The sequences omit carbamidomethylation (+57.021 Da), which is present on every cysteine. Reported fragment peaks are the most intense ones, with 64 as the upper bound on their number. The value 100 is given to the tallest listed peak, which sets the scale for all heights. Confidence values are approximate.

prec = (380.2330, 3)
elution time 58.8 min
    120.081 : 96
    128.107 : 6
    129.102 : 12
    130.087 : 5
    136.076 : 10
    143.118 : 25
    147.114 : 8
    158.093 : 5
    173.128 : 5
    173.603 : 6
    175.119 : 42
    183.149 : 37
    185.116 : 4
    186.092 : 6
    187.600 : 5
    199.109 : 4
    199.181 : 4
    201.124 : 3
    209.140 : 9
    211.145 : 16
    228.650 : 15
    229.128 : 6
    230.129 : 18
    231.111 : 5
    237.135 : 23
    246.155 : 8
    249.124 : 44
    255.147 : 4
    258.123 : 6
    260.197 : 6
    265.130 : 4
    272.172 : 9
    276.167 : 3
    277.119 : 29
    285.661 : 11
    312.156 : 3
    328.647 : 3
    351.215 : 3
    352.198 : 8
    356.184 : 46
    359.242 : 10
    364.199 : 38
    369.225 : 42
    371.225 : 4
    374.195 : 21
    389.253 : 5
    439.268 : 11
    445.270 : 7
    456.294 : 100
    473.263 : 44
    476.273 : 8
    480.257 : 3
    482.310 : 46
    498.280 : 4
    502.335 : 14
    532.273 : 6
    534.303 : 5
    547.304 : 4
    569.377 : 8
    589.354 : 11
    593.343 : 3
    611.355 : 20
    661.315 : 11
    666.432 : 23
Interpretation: HVHVPLPLAR, almost certain
PTMs: none; Chemical formula: C53H87N17O11; Calculated mass: 1137.6771 Da; Precursor mass error: +0.1 ppm; Protein: Vitellogenin domain-containing protein (A0A8R2R577); Residues: 527-536; Observed mass: 1137.677 Da; Order not fixed by the main ion series: H1-V2
Assignments:
mz,ion
175.119,y1
246.155,y2
359.242,y3
456.294,y4
228.650,y4++
569.377,y5
666.432,y6
237.135,b2
374.195,b3
187.600,b3++
473.263,b4
285.661,b5++
158.093,y1-NH3
229.128,y2-NH3
439.268,y4-NH3
356.184,b3-H2O
209.140,a2
445.270,a4

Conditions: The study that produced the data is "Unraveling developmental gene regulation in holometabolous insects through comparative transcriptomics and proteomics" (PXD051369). The sample was taken from Bombyx mori. The sample: material: whole animal; time: pupa, day 3 post-pupation; stage: pupa. The digest was prepared with trypsin. Spectra were acquired by HCD fragmentation; the instrument was Orbitrap Exploris 480.